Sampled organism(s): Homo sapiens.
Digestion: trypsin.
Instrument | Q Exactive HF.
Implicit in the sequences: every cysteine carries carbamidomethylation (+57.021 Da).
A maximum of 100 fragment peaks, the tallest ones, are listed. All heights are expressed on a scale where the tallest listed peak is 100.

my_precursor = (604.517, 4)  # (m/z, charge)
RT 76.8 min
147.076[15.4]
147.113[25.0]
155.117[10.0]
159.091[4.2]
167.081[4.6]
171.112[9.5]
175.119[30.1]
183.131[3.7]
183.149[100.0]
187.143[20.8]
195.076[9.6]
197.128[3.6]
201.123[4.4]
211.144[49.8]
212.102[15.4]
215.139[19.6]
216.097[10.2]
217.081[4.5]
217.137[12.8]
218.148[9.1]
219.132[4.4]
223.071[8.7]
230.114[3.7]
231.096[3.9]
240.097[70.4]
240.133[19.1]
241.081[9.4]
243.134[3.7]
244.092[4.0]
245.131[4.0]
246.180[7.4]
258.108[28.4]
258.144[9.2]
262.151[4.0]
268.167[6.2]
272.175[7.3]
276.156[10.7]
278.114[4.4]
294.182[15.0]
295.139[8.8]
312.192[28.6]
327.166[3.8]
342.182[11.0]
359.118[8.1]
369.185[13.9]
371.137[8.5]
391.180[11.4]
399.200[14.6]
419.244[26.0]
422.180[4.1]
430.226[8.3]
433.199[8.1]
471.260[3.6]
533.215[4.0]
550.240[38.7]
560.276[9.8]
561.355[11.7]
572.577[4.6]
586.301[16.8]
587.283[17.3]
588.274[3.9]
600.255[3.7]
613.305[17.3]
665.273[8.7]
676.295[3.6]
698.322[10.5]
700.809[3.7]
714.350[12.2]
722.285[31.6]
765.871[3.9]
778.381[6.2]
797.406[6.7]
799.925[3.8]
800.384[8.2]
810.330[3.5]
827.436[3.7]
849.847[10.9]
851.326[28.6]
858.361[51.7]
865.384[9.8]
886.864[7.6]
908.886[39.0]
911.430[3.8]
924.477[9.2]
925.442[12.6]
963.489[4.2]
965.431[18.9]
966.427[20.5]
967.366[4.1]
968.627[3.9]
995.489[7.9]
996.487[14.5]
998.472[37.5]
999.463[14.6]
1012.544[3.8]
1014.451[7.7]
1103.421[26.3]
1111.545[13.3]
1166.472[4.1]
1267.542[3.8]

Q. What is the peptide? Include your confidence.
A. EQMPLTPPRFDHDEGDQCSR
Est. probability: 99%

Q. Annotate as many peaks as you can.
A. y1 at 175.119, y2 at 262.151, y3 at 422.180, y4 at 550.240, y5 at 665.273, y6 at 722.285, y7 at 851.326, y9 at 1103.421, y14^2 at 858.361, y14^3 at 572.577, y15^2 at 908.886, y16^2 at 965.431, y17^3 at 676.295, b2 at 258.108, y4-17 at 533.215, y14-17^2 at 849.847, b2-18 at 240.097, b2-17 at 241.081, b3-18 at 371.137, a2 at 230.114, parent-17^4 at 600.255, internal PLT-18 at 294.182, internal PLT at 312.192, internal MPL at 342.182, internal PPRFD at 613.305

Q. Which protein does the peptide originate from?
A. cGMP-specific 3',5'-cyclic phosphodiesterase (PDE5A, O76074), residues 132 to 151.

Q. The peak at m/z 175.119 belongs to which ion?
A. The peak at m/z 175.119 comes from y1, that is, the last residue (R), charge 1+.

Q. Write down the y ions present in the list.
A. y1, y2, y3, y4, y5, y6, y7, y9, y14, y15, y16 and y17.

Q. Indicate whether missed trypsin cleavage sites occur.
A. Yes, 1: after R9.